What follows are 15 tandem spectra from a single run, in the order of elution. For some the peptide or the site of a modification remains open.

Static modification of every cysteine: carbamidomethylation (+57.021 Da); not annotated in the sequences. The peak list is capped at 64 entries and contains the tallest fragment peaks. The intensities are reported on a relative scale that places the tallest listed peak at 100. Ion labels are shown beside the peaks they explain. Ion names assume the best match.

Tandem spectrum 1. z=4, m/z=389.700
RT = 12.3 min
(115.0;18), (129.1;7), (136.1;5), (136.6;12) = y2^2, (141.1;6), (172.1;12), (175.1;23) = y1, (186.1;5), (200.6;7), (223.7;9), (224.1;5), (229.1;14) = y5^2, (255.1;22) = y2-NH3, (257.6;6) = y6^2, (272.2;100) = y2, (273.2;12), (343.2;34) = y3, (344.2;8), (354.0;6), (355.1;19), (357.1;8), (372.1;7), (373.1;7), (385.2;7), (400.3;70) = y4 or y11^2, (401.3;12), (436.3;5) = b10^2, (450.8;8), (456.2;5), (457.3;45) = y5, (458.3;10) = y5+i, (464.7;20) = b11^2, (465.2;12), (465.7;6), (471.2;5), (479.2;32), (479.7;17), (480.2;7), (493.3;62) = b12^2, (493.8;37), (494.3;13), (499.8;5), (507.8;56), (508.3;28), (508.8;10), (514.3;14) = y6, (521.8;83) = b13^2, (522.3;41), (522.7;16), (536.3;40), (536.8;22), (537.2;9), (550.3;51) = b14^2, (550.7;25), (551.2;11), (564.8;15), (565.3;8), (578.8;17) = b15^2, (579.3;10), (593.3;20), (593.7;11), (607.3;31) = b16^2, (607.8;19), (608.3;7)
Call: SGRGTGR[Dimethyl]GGGGGGGGGAPR
Confidence in the match: 0.40
Other contenders: SGR[Dimethyl]GTGRGGGGGGGGGAPR (0.40); another sequence or form (0.20)
The peaks do not settle the modification site.
Precursor neutral mass: 1554.771 Da

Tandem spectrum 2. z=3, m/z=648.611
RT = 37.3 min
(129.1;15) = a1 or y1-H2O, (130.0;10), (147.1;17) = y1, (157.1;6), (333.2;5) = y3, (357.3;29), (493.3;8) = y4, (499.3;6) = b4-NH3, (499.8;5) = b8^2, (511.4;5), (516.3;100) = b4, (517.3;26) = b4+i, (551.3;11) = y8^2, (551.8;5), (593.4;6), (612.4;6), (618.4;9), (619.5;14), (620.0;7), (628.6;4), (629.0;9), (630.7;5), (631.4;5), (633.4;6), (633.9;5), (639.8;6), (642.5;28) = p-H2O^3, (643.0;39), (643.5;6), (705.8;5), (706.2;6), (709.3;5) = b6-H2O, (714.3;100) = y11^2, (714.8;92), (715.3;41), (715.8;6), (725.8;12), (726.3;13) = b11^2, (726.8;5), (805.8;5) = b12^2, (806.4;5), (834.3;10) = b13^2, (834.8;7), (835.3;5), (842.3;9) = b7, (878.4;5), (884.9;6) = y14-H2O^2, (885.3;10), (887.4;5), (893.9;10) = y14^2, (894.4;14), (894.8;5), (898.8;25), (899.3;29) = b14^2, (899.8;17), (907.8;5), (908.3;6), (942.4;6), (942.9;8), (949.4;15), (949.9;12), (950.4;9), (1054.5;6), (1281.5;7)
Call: RPFDPNDRCYECGEK as its M+1 isotope
Confidence in the match: 0.90
Other contenders: none
Molecular formula: C80H119N25O28S2 | Matched intensity: 44% | Precursor neutral mass: 1942.811 Da (M+1 peak) | Stretches of unproven order: P2-D4, P5-D7, C9-E11

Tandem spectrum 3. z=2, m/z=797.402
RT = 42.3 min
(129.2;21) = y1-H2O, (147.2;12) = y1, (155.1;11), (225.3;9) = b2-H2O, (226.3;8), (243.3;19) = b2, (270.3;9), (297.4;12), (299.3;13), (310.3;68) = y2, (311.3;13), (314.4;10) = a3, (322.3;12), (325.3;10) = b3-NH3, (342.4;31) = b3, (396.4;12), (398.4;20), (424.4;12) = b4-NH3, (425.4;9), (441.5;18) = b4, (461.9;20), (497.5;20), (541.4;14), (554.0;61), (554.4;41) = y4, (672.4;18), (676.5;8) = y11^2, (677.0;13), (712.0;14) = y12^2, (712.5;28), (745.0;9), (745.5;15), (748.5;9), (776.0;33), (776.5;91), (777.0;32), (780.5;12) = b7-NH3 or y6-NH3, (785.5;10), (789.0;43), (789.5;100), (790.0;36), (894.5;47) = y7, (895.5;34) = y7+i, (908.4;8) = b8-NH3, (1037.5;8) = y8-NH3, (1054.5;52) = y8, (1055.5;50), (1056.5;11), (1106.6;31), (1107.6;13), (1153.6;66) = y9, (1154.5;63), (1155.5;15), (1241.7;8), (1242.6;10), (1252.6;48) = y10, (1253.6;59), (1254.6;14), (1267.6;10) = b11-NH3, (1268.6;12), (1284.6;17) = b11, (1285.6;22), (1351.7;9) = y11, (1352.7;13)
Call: [Carbamyl]-KAVVVCPKDEDYK
Confidence in the match: 0.50
Other contenders: K[Carbamyl]AVVVCPKDEDYK (0.35)
The peaks do not settle the modification site.
Precursor neutral mass: 1592.789 Da

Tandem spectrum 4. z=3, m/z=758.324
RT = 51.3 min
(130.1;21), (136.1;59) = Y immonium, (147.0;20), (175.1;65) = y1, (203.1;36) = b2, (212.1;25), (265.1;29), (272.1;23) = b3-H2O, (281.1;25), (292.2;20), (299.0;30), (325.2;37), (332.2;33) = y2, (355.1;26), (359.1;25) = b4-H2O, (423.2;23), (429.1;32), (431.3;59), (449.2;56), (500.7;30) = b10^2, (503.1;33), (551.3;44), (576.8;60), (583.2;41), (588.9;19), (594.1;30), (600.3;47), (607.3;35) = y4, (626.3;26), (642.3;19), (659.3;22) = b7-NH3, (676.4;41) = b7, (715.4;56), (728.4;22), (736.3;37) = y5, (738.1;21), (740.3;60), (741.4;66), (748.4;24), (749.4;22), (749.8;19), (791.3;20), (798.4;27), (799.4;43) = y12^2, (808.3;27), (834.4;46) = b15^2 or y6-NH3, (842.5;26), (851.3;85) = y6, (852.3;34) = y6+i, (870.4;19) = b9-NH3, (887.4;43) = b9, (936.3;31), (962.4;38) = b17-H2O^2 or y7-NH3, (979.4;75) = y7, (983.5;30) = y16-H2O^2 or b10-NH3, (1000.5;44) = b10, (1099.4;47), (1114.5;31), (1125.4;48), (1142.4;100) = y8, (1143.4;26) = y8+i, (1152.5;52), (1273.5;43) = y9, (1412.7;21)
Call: TTSSANNPNLMYQDECDR[Deamidated]R
Confidence in the match: 0.90
Other contenders: none
Molecular formula: C89H141N29O37S2 | Matched intensity: 43% | Precursor neutral mass: 2271.950 Da | Stretches of unproven order: S3-N7, P8-N9, C16-D17

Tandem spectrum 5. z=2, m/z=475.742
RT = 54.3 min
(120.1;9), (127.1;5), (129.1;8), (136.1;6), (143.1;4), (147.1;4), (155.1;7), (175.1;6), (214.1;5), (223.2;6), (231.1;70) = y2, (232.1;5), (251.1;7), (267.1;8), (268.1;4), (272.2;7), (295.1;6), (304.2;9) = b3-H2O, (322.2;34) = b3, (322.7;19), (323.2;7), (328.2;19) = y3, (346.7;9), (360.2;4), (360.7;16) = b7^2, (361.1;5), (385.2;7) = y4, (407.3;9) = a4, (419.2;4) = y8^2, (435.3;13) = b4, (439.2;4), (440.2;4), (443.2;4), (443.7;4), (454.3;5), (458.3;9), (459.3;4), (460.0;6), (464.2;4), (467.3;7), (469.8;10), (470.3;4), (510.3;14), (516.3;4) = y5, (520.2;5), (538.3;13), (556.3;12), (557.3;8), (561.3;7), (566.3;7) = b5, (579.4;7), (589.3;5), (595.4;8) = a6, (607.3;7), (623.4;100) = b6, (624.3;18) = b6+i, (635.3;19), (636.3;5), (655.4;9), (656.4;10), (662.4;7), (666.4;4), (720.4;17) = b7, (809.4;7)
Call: IAHIMGPPD
Confidence in the match: 0.99
Other contenders: none
Molecular formula: C42H67N11O12S | Matched intensity: 49% | Precursor neutral mass: 949.469 Da | Stretches of unproven order: A2-H3, P8-D9

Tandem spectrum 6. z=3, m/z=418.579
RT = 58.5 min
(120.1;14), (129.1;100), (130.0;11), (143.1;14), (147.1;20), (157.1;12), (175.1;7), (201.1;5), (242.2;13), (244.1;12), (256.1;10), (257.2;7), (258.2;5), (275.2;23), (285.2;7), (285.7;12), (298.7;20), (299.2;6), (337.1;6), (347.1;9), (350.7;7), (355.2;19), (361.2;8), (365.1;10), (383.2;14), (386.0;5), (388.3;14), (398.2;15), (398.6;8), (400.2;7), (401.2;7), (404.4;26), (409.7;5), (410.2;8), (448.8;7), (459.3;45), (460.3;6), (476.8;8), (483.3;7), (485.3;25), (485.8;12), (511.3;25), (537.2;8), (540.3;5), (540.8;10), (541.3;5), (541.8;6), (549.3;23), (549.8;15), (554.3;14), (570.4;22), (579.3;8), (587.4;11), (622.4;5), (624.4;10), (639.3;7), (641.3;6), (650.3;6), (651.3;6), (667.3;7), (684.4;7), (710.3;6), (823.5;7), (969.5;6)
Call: not identified
Precursor neutral mass: 1252.715 Da

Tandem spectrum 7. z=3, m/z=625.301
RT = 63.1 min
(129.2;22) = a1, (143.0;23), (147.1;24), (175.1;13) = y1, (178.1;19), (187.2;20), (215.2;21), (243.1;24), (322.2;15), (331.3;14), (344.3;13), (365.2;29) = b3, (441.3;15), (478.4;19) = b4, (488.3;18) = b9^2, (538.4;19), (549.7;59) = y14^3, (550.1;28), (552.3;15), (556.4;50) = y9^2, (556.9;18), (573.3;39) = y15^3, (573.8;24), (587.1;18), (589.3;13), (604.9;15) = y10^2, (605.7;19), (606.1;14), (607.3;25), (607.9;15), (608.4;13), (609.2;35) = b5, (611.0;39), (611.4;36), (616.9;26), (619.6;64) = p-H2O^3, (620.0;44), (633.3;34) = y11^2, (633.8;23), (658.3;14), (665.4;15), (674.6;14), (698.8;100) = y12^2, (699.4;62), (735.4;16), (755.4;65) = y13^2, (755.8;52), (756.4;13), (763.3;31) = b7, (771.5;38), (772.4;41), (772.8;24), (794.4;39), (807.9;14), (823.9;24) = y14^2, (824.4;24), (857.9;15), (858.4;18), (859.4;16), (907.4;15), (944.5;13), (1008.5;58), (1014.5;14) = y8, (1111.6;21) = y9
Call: [Carbamyl]-IAHIMGPPDRCEHAAR
Confidence in the match: 0.80
Other contenders: another sequence or form (0.20)
Precursor neutral mass: 1872.881 Da

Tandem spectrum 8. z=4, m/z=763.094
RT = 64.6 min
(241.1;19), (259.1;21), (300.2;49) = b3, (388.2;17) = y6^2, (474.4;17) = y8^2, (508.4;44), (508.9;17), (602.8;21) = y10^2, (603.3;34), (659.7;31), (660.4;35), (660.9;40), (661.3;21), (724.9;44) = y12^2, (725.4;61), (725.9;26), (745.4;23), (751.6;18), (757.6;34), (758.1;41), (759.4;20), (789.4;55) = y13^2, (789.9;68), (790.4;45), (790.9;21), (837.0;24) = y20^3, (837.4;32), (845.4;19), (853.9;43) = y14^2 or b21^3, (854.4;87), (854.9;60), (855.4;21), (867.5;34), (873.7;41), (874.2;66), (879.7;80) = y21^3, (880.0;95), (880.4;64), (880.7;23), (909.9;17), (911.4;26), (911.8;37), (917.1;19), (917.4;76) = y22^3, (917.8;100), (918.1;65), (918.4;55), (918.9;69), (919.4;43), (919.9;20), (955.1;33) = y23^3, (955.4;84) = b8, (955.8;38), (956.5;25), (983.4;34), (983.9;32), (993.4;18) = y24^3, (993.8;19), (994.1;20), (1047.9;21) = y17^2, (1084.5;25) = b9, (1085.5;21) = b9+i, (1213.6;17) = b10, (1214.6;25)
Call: ADLLQREEEEEEEEDQEGDRETTIR as its M+1 isotope
Confidence in the match: 0.80
Other contenders: ADLLQREEEEEEEEDQ[Deamidated]EGDRETTIR (0.10); another sequence or form (0.10)
Precursor neutral mass: 3048.347 Da (M+1 peak)

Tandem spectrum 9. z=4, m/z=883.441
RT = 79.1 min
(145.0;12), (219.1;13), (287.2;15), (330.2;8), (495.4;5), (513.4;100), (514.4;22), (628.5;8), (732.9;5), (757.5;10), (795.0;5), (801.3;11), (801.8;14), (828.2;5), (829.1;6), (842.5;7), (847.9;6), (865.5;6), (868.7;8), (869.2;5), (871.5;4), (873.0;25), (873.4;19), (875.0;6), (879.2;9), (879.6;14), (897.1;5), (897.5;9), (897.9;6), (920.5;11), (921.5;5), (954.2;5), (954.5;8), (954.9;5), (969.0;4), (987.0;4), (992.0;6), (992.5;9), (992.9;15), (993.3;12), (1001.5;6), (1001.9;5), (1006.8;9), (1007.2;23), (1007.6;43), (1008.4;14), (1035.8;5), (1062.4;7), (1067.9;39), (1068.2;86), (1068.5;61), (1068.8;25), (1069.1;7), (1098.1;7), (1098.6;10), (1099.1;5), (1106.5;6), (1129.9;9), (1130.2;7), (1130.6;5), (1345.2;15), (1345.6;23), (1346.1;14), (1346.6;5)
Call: unknown
Precursor neutral mass: 3529.735 Da

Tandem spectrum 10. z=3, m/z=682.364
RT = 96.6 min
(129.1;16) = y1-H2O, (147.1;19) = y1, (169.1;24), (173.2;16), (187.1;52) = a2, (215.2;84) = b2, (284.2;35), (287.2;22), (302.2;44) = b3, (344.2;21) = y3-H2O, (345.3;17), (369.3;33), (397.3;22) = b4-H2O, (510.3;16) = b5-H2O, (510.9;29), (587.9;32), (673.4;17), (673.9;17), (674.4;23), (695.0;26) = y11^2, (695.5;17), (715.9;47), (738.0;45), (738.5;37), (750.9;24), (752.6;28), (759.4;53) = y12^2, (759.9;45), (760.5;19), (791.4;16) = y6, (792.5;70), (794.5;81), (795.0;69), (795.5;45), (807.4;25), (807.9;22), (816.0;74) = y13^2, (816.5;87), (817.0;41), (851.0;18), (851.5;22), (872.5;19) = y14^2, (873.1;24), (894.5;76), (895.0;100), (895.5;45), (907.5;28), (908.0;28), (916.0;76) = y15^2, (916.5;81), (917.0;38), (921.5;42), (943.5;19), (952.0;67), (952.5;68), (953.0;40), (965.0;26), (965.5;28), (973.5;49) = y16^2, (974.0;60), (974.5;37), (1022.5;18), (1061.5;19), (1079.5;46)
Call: VDSLLENLEKIEK[Carbamyl]EQSK
Confidence in the match: 0.75
Other contenders: VDSLLENLEK[Carbamyl]IEKEQSK (0.10); another sequence or form (0.15)
The peaks do not settle the modification site.
Precursor neutral mass: 2044.070 Da

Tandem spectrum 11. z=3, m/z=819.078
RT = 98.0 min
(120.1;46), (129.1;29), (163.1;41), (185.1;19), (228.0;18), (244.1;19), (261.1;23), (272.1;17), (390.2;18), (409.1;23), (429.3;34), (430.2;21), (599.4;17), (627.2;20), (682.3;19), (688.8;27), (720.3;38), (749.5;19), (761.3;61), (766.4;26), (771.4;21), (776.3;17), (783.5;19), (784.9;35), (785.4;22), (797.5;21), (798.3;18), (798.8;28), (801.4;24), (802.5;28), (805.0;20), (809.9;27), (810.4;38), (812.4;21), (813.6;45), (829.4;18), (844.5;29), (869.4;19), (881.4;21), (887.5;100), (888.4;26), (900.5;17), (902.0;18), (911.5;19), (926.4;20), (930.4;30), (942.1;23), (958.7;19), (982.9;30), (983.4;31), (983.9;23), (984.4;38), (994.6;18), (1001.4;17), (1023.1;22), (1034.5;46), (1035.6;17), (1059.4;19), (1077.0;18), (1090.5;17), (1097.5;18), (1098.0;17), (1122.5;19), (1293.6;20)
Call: not identified
Precursor neutral mass: 2454.212 Da

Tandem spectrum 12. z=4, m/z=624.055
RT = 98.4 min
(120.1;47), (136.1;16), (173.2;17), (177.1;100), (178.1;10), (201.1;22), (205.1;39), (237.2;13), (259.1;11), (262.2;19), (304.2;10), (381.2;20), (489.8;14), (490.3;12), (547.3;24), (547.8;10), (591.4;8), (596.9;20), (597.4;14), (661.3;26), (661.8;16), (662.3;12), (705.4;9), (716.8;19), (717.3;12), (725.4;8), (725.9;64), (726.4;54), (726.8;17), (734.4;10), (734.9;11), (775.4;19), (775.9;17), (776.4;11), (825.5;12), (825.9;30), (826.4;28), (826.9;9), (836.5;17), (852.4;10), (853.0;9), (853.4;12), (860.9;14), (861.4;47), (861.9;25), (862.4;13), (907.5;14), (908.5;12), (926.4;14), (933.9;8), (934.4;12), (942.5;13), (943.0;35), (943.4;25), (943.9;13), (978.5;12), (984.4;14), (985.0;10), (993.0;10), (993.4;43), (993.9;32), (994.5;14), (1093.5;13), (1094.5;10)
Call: no reliable match
Precursor neutral mass: 2492.191 Da

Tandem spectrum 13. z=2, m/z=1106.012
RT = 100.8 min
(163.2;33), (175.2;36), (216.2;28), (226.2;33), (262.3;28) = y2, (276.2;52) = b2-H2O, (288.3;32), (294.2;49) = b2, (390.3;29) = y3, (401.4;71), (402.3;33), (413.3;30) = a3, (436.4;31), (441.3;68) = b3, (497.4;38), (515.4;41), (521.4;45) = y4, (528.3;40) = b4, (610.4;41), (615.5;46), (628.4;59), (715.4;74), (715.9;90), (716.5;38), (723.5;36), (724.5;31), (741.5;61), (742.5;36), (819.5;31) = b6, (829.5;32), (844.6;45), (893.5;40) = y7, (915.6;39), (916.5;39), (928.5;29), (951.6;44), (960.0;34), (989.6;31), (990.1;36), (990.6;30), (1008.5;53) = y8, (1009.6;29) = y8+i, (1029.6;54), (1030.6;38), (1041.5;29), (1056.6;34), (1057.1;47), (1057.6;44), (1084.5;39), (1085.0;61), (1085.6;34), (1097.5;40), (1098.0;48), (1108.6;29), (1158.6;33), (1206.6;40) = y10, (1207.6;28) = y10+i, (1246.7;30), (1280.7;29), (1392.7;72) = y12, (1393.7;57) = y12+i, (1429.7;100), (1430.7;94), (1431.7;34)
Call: [Carbamyl]-SYFSQYGEVVDCVIMKDK
Confidence in the match: 0.90
Other contenders: none
Molecular formula: C97H147N23O32S2 | Matched intensity: 25% | Precursor neutral mass: 2210.009 Da | Stretches of unproven order: S1-Y2, Q5-Y6, G7-E8, C12-I14, D17-K18

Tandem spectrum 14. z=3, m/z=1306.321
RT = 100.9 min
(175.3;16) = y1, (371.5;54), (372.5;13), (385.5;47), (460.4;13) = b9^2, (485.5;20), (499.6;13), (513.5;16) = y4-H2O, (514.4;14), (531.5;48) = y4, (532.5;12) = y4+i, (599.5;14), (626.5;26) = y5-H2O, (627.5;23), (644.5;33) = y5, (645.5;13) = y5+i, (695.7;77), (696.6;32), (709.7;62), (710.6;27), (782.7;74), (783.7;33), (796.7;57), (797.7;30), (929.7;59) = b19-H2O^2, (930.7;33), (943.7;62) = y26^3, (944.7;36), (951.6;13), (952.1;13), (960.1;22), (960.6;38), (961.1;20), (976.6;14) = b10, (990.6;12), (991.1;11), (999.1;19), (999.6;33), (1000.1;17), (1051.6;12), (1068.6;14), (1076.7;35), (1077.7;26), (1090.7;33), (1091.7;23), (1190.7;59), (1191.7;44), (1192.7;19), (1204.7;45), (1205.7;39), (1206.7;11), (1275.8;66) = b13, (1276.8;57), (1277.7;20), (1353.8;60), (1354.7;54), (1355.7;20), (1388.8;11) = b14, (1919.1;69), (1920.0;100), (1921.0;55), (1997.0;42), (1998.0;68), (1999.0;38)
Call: SGRDM[Oxidation]GDPSGLVSLSSVTLSTTCGQMASYPLTLVRTR
Confidence in the match: 0.75
Other contenders: another sequence or form (0.25)
Precursor neutral mass: 3915.941 Da

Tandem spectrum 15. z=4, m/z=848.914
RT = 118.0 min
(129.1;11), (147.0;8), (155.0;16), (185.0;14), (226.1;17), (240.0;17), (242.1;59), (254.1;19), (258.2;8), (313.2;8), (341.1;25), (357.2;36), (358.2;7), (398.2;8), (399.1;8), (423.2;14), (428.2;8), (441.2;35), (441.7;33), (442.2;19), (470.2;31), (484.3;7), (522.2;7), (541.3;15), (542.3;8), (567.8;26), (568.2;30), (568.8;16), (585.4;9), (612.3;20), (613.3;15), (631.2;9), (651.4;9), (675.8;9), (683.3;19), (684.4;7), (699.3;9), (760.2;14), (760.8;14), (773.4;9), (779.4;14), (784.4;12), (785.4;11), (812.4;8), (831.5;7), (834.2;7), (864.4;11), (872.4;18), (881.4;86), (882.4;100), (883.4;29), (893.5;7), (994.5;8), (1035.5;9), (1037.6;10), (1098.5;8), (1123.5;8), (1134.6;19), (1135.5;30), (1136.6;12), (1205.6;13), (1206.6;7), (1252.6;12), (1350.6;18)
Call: unknown
Precursor neutral mass: 3391.627 Da

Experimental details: Sample species: Homo sapiens. Proteins were subjected to digestion with trypsin. Instrument: Orbitrap Fusion Lumos, HCD. MS2 resolution: low (0.5 m/z tolerance).